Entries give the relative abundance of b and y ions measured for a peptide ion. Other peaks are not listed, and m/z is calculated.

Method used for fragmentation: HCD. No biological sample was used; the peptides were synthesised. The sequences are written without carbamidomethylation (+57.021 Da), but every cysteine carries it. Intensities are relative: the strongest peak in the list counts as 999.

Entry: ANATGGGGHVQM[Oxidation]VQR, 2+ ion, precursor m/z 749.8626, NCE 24
<pre>
175.119,210 "y1"
186.087,109 "b2"
257.124,240 "b3"
303.178,139 "y2"
358.172,234 "b4"
402.246,108 "y3"
542.769,184 "y10++"
549.281,182 "y4"
571.280,526 "y11++"
621.804,999 "y12++"
657.323,650 "y13++"
677.340,513 "y5"
714.344,240 "y14++"
723.317,295 "b9"
776.408,257 "y6"
822.385,462 "b10"
913.467,182 "y7"
950.444,141 "b11"
1027.510,115 "y9"
1084.532,315 "y10"
1141.553,658 "y11"
1242.601,193 "y12"
</pre>

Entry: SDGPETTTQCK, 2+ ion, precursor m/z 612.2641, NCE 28
<pre>
147.113,119 "y1"
203.066,121 "b2"
307.143,345 "y2"
482.724,747 "y8++"
511.235,999 "y9++"
536.250,354 "y4"
637.297,470 "y5"
738.345,451 "y6"
867.388,122 "y7"
964.440,111 "y8"
1021.462,255 "y9"
</pre>

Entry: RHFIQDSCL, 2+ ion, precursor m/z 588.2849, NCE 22
<pre>
132.102,43 "y1"
292.133,539 "y2"
294.167,254 "b2"
379.165,242 "y3"
399.206,103 "b6++"
441.236,241 "b3"
442.722,181 "b7++"
494.192,187 "y4"
522.738,999 "b8++"
554.320,588 "b4"
622.250,324 "y5"
682.378,428 "b5"
735.334,159 "y6"
797.405,424 "b6"
882.403,53 "y7"
884.437,498 "b7"
1044.468,137 "b8"
</pre>

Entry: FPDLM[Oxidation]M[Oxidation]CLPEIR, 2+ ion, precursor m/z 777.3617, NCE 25
<pre>
175.119,193 "y1"
245.128,119 "b2"
288.203,404 "y2"
360.155,180 "b3"
417.246,23 "y3"
473.239,165 "b4"
514.298,907 "y4"
541.246,58 "y8++"
597.788,74 "y9++"
620.275,89 "b5"
627.382,120 "y5"
655.301,97 "y10++"
703.827,999 "y11++"
767.310,53 "b6"
787.413,180 "y6"
927.341,24 "b7"
934.448,201 "y7"
1040.425,300 "b8"
1081.484,250 "y8"
1194.568,92 "y9"
1266.520,219 "b10"
1309.595,200 "y10"
1379.604,72 "b11"
</pre>

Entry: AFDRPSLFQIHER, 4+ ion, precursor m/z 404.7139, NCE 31
<pre>
175.119,349 "y1"
219.113,50 "b2"
221.114,250 "y3++"
228.126,12 "y5+++"
277.656,108 "y4++"
304.162,244 "y2"
334.140,9 "b3"
341.685,25 "y5++"
415.219,79 "y6++"
428.239,98 "y10+++"
441.220,999 "y3"
466.581,172 "y11+++"
471.761,12 "y7++"
490.241,21 "b4"
515.604,102 "y12+++"
554.305,757 "y4"
563.804,31 "y9++"
641.854,14 "y10++"
674.326,16 "b6"
682.363,475 "y5"
699.368,57 "y11++"
787.410,16 "b7"
829.432,129 "y6"
942.516,17 "y7"
1029.548,11 "y8"
</pre>

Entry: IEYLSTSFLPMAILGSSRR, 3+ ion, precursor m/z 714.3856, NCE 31
<pre>
175.119,33 "y1"
243.134,510 "b2"
406.197,239 "b3"
519.281,21 "b4"
544.306,71 "y10++"
562.306,10 "y5"
600.848,51 "y11++"
606.313,6 "b5"
674.382,127 "y12++"
675.390,38 "y6"
717.898,204 "y13++"
768.422,322 "y14++"
788.474,8 "y7"
811.938,999 "y15++"
868.480,410 "y16++"
950.011,601 "y17++"
1014.533,107 "y18++"
1087.604,27 "y10"
</pre>

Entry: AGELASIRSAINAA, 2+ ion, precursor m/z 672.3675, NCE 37
<pre>
129.066,477 "b2"
161.092,472 "y2"
258.108,999 "b3"
275.135,82 "y3"
371.193,241 "b4"
702.389,215 "y7"
798.447,164 "b8"
815.473,144 "y8"
885.479,532 "b9"
902.505,699 "y9"
956.516,604 "b10"
973.543,880 "y10"
1069.600,294 "b11"
1086.627,212 "y11"
1183.643,248 "b12"
</pre>

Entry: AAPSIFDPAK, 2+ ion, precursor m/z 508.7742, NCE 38
<pre>
143.081,70 "b2"
147.113,185 "y1"
218.150,117 "y2"
240.134,6 "b3"
315.203,999 "y3"
327.166,3 "b4"
430.230,107 "y4"
437.737,68 "y8++"
577.298,173 "y5"
690.382,146 "y6"
777.414,386 "y7"
874.467,61 "y8"
</pre>

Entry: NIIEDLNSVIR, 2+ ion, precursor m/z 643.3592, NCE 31
<pre>
175.119,64 "y1"
228.134,535 "b2"
288.203,40 "y2"
341.218,114 "b3"
387.271,23 "y3"
470.261,13 "b4"
474.303,50 "y4"
529.796,10 "y9++"
585.288,15 "b5"
588.346,139 "y5"
701.430,207 "y6"
816.457,341 "y7"
945.500,707 "y8"
1058.584,999 "y9"
</pre>

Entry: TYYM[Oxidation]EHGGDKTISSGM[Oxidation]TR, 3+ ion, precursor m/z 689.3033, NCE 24
<pre>
265.118,364 "b2"
567.255,313 "y5"
599.745,165 "b10++"
613.296,291 "y12++"
650.269,446 "b11++"
654.288,831 "y6"
681.825,150 "y13++"
706.811,422 "b12++"
746.346,239 "y14++"
750.327,162 "b13++"
767.372,187 "y7"
819.864,319 "y15++"
868.419,243 "y8"
901.396,999 "y16++"
1198.483,109 "b10"
</pre>

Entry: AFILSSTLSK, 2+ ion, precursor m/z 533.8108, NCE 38
<pre>
147.113,88 "y1"
219.113,999 "b2"
234.145,373 "y2"
332.197,215 "b3"
347.229,238 "y3"
448.277,133 "y4"
535.309,217 "y5"
622.341,813 "y6"
735.425,746 "y7"
848.509,368 "y8"
995.577,8 "y9"
</pre>

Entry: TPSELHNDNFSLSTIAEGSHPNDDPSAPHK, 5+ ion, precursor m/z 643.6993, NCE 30
<pre>
147.113,80 "y1"
199.108,81 "b2"
286.140,141 "b3"
318.677,153 "y6++"
381.224,290 "y3"
415.182,36 "b4"
447.701,25 "b8++"
452.262,39 "y4"
490.725,24 "y9++"
504.723,184 "b9++"
520.234,45 "y15+++"
539.252,48 "y10++"
578.257,211 "b10++"
607.781,76 "y11++"
621.773,265 "b11++"
636.346,541 "y6"
665.325,43 "b6"
678.315,121 "b12++"
679.808,246 "y13++"
713.331,229 "b20+++"
721.831,41 "b13++"
744.329,300 "y14++"
751.373,51 "y7"
772.355,69 "b14++"
779.848,999 "y15++"
836.390,170 "y16++"
886.914,50 "y17++"
894.395,24 "b8"
930.430,77 "y18++"
1008.438,57 "b9"
1077.496,216 "y10"
1155.506,52 "b10"
1242.539,33 "b11"
</pre>